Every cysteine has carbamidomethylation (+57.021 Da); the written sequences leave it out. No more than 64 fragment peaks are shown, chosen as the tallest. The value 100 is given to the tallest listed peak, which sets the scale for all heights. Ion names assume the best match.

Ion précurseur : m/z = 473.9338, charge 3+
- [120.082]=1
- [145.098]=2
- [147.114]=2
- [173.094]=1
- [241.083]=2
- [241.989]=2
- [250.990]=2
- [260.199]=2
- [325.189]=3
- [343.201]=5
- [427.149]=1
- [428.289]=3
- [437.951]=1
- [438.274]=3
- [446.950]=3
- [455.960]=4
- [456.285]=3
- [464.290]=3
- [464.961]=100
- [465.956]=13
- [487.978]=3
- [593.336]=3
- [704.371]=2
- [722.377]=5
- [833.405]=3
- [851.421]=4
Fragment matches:
147.114,y1 +K
260.199,y2 +L
464.290,y4 +GF
593.336,y5 +E
722.377,y6 +E
851.421,y7 +E
173.094,b2 +TA
343.201,b4 +LG
456.285,b5 +I
704.371,y6-H2O
833.405,y7-H2O
325.189,b4-H2O
438.274,b5-H2O
145.098,a2
428.289,a5
120.082,imm F
What it could be:
* TALGIIEEEGFLK: 0.99
PTMs: none | Molecular formula: C65H106N14O21 | Error: +9.8 ppm | Share of listed intensity explained: 26% | Bonds covered: 9 of 12 | Organism: Homo sapiens | Neutral mass: 1418.780 Da | Order not shown by the fragments: T1-A2, L3-G4, G10-F11

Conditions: Sample species: Homo sapiens. For digestion, trypsin was used. Fragmentation method: HCD.